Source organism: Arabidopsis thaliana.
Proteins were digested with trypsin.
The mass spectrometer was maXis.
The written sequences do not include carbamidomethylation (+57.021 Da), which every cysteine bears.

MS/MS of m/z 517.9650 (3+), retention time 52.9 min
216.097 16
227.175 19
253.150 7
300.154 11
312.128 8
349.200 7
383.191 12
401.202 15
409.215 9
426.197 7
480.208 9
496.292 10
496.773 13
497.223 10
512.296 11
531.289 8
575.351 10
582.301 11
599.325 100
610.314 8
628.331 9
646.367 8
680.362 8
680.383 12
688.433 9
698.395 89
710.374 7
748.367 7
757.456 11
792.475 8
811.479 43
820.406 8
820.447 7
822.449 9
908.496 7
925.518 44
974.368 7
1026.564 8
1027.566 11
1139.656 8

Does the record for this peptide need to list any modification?
No, there is none to report.

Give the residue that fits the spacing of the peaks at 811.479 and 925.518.
With a residue mass of 114.043, asparagine (N) matches the gap of 114.039.

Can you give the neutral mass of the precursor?
Applying (m/z − 1.00728) × 3 yields 1550.873 Da.

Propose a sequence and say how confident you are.
LIADLTNLVSSHIR
Confidence in the match: near certain

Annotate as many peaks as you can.
y4 512.296
y5 599.325
y6 698.395
y7 811.479
y8 925.518
y9 1026.564
y10 1139.656
b2 227.175
y5-NH3 582.301
y6-H2O 680.383
y8-NH3 908.496
int(TN) 216.097
int(IAD) 300.154
int(SSH) 312.128
int(ADLT) 401.202

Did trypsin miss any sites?
None were missed.

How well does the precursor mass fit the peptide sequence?
That is an error of -3.1 ppm, since the calculated m/z is 517.9666.

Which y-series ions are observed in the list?
y4, y5, y6, y7, y8, y9 and y10.

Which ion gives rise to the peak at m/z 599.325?
The peak at m/z 599.325 is y5: the last 5 residues (SSHIR), charge 1+.